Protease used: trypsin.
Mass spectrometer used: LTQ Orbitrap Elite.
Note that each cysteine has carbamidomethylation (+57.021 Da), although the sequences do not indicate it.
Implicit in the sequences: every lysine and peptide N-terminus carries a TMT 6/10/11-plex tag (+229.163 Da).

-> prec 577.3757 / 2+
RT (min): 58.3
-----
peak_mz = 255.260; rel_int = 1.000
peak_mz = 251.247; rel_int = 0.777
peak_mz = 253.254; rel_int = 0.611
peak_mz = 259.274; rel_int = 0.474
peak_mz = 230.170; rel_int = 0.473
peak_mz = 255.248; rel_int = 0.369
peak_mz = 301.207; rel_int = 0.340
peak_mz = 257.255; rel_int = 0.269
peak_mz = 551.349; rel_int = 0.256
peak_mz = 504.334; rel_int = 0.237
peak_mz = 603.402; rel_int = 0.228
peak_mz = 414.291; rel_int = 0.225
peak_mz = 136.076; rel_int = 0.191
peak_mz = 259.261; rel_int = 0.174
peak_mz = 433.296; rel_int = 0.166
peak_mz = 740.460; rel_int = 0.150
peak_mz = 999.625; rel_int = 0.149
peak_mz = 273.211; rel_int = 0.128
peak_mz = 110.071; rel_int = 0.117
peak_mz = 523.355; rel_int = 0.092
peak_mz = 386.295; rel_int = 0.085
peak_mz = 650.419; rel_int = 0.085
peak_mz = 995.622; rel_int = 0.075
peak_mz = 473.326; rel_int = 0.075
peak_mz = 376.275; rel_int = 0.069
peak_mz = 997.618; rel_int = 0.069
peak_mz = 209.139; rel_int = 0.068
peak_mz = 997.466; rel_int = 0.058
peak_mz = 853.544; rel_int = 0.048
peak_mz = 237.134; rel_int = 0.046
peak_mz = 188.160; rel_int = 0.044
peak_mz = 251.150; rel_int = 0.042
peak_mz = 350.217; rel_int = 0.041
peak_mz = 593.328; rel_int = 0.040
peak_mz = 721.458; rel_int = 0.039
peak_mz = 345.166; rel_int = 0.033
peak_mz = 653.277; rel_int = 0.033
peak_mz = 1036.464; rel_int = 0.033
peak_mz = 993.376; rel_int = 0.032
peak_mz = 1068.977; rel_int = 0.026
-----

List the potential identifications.
AIHVAGK, probability 99%

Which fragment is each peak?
[(110.071, "imm H"), (230.170, "cleaved tag"), (273.211, "a1"), (301.207, "b1"), (350.217, "internal-IHV"), (376.275, "y1"), (386.295, "a2"), (414.291, "b2"), (433.296, "y2"), (504.334, "y3"), (523.355, "a3"), (551.349, "b3"), (603.402, "y4"), (650.419, "b4"), (721.458, "b5"), (740.460, "y5"), (853.544, "y6")]

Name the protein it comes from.
DZIP3-like HEPN domain-containing protein (MGAL_10B066316, A0A8B6G8P4), residues 296 to 302 (not unique: other genes encoding it, 1).

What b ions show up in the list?
b1, b2, b3, b4 and b5.

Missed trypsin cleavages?
No missed cleavages.

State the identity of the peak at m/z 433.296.
mz=433.296; ion=y2; description=the last 2 residues (GK), charge 1+